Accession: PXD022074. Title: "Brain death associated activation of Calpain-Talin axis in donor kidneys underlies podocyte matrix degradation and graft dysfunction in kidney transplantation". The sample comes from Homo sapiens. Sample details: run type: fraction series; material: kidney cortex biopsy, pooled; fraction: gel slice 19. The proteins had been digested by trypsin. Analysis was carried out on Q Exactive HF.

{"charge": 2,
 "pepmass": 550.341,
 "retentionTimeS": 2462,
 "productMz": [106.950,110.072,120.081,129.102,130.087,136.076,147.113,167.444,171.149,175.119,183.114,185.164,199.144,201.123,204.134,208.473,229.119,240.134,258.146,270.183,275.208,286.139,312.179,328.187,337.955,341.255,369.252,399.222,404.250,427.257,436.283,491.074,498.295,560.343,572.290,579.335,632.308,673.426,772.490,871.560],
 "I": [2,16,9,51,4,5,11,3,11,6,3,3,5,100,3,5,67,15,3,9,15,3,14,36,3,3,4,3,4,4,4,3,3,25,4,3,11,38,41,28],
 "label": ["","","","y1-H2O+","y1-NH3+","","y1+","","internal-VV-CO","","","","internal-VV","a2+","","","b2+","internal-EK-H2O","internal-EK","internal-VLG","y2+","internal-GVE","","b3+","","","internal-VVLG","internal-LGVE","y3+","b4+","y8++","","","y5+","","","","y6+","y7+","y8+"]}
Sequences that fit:
1. DIVVLGVEKK [almost certain]
Chemical formula: C50H90N12O15 | Share of listed intensity explained: 83% | Organism: Homo sapiens | Measured neutral mass: 1098.667 Da